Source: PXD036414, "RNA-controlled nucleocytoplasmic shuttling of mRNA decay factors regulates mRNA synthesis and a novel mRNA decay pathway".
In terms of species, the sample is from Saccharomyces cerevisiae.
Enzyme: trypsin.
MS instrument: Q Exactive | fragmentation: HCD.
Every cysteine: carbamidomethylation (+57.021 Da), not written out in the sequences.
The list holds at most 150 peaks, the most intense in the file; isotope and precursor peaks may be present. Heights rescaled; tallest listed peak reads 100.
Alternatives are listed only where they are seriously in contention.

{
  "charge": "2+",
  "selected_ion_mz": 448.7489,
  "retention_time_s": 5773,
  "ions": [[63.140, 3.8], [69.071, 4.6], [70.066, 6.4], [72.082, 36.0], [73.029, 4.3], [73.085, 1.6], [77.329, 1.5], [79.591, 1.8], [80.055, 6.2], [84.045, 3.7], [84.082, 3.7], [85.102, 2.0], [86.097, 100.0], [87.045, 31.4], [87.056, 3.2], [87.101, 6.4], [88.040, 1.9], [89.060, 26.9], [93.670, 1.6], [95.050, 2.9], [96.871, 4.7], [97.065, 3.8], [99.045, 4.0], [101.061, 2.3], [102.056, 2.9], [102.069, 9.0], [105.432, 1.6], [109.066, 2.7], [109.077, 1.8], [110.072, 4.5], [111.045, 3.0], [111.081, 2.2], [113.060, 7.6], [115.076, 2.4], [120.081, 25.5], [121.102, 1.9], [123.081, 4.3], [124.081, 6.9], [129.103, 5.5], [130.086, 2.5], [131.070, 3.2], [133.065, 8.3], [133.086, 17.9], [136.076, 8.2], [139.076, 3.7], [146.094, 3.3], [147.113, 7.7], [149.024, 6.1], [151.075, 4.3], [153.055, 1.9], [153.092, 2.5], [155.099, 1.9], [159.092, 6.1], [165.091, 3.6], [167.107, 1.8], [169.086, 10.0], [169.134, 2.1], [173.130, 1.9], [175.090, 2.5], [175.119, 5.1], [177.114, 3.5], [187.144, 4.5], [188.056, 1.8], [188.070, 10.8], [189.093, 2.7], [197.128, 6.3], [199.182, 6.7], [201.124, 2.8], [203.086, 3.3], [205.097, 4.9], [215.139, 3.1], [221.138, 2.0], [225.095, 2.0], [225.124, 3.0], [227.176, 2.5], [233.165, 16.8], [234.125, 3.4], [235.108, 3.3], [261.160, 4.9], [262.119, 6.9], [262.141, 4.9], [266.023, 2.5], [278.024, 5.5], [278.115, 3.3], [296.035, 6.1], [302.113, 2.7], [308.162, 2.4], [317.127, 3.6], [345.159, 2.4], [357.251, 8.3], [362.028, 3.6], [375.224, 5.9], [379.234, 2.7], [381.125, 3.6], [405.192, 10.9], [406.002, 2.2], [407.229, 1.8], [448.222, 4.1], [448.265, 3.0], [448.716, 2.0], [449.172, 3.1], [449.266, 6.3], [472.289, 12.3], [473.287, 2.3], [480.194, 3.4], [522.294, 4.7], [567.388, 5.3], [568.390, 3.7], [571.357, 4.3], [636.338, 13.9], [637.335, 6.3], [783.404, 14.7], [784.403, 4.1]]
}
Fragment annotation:
* 147.113 = y1
* 262.141 = y2
* 375.224 = y3
* 522.294 = y4
* 636.338 = y5
* 783.404 = y6
* 261.160 = b2
* 129.103 = y1-H2O
* 130.086 = y1-NH3
* 233.165 = a2
* 84.082 = immonium K-NH3
* 86.097 = immonium L/I
* 87.056 = immonium N
* 88.040 = immonium D
* 120.081 = immonium F
* 87.101 = immonium L/I isotope
* 784.403 = y6 isotope
Candidate: IFNFLDK
ID confidence: high, 99%
Calculated monoisotopic mass: 895.4804 Da
Intensity explained: 32%
Cleavages seen: 6 of 6
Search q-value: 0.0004
Protein match: Deadenylation-dependent mRNA-decapping factor PAT1 (PAT1, P25644)
Position in protein: 539-545